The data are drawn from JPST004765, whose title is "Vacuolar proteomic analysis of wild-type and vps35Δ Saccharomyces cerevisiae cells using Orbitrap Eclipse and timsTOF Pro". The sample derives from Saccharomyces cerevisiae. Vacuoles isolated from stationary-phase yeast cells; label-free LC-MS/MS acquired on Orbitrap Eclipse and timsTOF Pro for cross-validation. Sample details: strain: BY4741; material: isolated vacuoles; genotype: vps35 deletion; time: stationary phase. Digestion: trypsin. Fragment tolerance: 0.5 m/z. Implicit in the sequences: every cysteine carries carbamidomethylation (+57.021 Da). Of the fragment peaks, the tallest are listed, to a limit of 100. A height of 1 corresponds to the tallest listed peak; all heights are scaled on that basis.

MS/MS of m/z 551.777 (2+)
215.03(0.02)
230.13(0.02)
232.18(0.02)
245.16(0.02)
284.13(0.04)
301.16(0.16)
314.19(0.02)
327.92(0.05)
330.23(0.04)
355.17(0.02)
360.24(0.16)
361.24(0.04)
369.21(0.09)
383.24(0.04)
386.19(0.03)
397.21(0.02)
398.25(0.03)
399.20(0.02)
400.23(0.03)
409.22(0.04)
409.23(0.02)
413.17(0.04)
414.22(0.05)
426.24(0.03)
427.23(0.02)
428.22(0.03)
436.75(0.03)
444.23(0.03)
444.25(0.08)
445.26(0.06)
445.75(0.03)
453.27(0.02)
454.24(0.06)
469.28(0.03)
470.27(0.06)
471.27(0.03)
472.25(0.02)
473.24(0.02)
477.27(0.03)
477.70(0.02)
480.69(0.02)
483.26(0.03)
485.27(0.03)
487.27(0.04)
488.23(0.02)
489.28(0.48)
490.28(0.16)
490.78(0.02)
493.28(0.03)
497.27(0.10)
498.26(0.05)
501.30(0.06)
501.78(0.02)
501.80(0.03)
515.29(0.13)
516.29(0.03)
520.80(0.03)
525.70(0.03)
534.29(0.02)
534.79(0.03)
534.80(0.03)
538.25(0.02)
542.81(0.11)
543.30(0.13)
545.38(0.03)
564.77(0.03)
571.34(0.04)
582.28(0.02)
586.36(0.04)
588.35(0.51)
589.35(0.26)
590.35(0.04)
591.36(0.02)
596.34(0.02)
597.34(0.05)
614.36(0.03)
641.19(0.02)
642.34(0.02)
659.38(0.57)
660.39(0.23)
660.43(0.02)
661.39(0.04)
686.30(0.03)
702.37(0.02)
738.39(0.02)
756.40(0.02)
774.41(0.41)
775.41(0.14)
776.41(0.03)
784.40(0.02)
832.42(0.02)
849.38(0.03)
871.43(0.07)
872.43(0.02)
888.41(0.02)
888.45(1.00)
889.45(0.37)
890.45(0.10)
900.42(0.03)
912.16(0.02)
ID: TLNDAVEQGR (high)
Bonds covered: 7 of 9 | Residues whose order the peaks leave open: T1-L2, G9-R10
Matched peaks: 888.45 = y8, 659.38 = y6, 588.35 = y5, 489.28 = y4, 774.41 = y7, 889.45 = y8+i, 589.35 = y5+i, 660.39 = y6+i, 490.28 = y4+i, 360.24 = y3, 301.16 = a3, 775.41 = y7+i, 515.29 = b5, 542.81 = precursor-H2O^2, 497.27 = b5-H2O, 444.25 = b4, 597.34 = b6-NH3, 571.34 = y5-NH3, 361.24 = y3+i, 516.29 = b5+i, 614.36 = b6, 426.24 = b4-H2O, 596.34 = b6-H2O, 756.40 = y7-H2O, 232.18 = y2